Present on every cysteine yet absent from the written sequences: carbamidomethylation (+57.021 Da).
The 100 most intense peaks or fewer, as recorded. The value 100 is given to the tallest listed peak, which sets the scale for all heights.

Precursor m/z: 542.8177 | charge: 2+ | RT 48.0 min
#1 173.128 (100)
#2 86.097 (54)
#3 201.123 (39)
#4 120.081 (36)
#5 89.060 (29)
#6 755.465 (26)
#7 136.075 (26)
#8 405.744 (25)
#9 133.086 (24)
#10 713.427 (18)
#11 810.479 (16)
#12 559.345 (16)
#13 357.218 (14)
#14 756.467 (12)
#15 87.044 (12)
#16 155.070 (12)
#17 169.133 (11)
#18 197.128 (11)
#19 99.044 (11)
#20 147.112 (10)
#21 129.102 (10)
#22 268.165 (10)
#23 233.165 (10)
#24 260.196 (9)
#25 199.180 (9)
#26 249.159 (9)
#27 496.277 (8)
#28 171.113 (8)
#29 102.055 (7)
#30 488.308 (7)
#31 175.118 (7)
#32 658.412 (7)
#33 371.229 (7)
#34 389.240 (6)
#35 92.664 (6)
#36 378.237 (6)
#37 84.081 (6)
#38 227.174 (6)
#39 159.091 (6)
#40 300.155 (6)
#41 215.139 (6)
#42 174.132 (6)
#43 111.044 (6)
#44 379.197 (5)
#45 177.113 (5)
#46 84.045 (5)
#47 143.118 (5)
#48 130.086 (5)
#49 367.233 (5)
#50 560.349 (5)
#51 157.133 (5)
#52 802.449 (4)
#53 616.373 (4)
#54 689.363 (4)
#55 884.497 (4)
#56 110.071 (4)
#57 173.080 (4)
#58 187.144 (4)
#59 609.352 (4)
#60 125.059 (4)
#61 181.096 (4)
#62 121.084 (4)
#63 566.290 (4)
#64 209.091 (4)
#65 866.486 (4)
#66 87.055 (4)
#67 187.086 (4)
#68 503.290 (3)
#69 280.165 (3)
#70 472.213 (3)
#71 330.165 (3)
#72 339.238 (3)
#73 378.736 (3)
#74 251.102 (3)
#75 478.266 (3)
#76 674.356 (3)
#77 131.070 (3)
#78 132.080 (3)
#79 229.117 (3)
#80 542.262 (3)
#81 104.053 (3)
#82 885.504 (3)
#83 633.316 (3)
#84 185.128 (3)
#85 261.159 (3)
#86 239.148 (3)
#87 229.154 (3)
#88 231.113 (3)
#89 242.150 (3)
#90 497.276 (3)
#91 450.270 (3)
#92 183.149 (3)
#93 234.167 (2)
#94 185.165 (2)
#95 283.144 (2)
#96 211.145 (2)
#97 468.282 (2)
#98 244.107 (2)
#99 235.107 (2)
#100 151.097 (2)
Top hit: SLEPVAVELK
Match confidence: very strong, 99%
Mods: none
Theoretical neutral mass: 1083.6176 Da
Precursor mass error: +3.0 ppm
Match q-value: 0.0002
Protein: Phosphoglycerate kinase 1 (PGK1, P00558)
Location: 77-86
Neutral mass: 1083.621 Da
Specificity: one end was not made by the enzyme
Order not shown by the fragments: S1-L2
Fragment ions:
147.112  y1 +K
260.196  y2 +L
389.240  y3 +E
488.308  y4 +V
559.345  y5 +A
658.412  y6 +V
755.465  y7 +P
378.237  y7²⁺
201.123  b2 +SL
330.165  b3 +E
129.102  y1-H2O
130.086  y1-NH3
371.229  y3-H2O
173.128  a2
268.165  PVA internal
300.155  AVE internal
367.233  PVAV internal
496.277  PVAVE internal
84.045  imm(E-H2O)
84.081  imm(K-NH3)
86.097  imm(L/I)
102.055  imm(E)
174.132  a2 M+1
378.736  y7²⁺ M+1
497.276  PVAVE internal M+1
560.349  y5 M+1
756.467  y7 M+1

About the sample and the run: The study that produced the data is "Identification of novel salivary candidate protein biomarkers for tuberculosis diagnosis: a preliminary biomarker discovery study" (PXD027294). Organism of origin: Homo sapiens. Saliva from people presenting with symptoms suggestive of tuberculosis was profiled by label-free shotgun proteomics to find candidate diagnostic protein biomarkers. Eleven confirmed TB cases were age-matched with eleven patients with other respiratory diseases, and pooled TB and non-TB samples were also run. Experimental condition: material: saliva. The peptides result from digestion with trypsin. Fragmentation by HCD; spectra measured on Q Exactive.